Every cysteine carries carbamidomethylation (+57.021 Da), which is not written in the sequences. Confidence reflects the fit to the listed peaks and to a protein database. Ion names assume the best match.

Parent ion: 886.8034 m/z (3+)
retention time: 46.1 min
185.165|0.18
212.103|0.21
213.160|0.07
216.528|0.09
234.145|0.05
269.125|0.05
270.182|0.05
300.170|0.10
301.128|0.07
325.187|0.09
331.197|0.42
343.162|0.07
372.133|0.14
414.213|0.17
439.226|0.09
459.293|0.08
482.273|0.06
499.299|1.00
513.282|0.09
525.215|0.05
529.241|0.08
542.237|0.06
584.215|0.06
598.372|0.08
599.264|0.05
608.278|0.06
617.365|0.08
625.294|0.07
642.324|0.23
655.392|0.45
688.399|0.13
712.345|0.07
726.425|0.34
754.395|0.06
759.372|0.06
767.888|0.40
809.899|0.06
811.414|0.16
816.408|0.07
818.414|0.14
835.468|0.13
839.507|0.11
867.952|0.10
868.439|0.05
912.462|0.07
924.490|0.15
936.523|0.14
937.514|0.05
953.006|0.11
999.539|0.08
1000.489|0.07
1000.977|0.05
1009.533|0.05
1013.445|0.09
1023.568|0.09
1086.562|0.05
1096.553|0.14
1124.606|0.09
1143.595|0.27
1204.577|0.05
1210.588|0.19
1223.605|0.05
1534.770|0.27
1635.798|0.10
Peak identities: 185.165 is a2, 212.103 is internal PN, 213.160 is b2, 234.145 is y2, 269.125 is internal GPN, 270.182 is b3, 325.187 is internal PNL, 331.197 is y3, 372.133 is internal PNC, 459.293 is y4, 542.237 is internal PNCLG, 599.264 is internal PNLNC, 617.365 is y6, 688.399 is y7, 754.395 is b7, 759.372 is y14-NH3^2, 767.888 is y14^2, 809.899 is y15-NH3^2, 811.414 is b8, 818.414 is y15^2, 835.468 is y8, 867.952 is y16^2, 924.490 is b9, 936.523 is y9, 953.006 is y18^2, 1009.533 is y19^2, 1023.568 is b10, 1096.553 is y10, 1124.606 is b11, 1210.588 is y11, 1223.605 is y23^2, 1534.770 is y14, 1635.798 is y15
Call: LVGPNCLGIVTPNLNCTFASAKPSK (high)
PTMs: only the fixed ones; Molecular formula: C116H192N32O35S2; Monoisotopic mass: 2657.3669 Da; Mass error: +8.1 ppm; Share of listed intensity explained: 49%; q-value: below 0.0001; Protein: Acyl-CoA synthetase (NDP forming) (QR46_0154, A0A132P0I2); Residues whose order the peaks leave open: L1-V2, P4-C6, P12-L14, S20-A21, S24-K25

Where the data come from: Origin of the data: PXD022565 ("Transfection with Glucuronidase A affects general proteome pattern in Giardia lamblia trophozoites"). Sample from Giardia duodenalis assemblage B. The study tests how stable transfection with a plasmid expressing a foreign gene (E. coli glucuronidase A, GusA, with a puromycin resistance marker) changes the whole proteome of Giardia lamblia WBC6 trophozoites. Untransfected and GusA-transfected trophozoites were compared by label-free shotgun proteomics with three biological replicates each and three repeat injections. Conditions of this sample: strain: WBC6; material: trophozoites; genotype: wild type (untransfected); medium: modified TYI-S-33. Protease for the digest: trypsin. The instrument was Q Exactive HF, and the fragmentation method was HCD.